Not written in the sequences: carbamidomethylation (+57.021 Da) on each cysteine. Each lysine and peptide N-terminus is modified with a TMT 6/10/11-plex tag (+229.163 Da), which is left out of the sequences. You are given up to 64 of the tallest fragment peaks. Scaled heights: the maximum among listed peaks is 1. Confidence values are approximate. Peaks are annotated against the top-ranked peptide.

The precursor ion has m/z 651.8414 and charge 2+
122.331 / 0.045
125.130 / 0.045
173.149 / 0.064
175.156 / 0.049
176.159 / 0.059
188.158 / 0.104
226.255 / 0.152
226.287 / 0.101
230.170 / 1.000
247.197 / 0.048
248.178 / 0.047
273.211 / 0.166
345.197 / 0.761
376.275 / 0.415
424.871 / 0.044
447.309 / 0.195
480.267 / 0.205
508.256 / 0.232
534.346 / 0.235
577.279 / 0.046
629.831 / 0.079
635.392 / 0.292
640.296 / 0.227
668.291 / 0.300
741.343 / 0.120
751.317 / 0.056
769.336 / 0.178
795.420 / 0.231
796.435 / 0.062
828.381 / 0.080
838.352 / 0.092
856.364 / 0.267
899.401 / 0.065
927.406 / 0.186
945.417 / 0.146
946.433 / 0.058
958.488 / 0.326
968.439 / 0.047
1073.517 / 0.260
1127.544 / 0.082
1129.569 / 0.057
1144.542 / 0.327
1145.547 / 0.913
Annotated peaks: y1+ at 376.275, y2+ at 447.309, y3+ at 534.346, y4+ at 635.392, y5+ at 795.420, y6+ at 958.488, b1+ at 345.197, b2+ at 508.256, b3+ at 668.291, b4+ at 769.336, b5+ at 856.364, b6+ at 927.406, b4-H2O+ at 751.317, b5-H2O+ at 838.352, a2+ at 480.267, a3+ at 640.296, a4+ at 741.343, cleaved tag at 230.170
Proposed peptide: DYCTSAK
Certainty: very high
Calculated mass: 1301.6691 Da
Explained intensity: 63%
Protein's organism: Homo sapiens
Measured neutral mass: 1301.668 Da
Order taken from the database: none

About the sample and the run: Sample source (organism): Homo sapiens. Conditions of this sample: strain: SaOS-2; material: osteosarcoma cells; tmt mix: MST4 overexpression and empty vector control, three replicates each. Protease: trypsin. The instrument in this experiment was Orbitrap Fusion; ions were fragmented by HCD.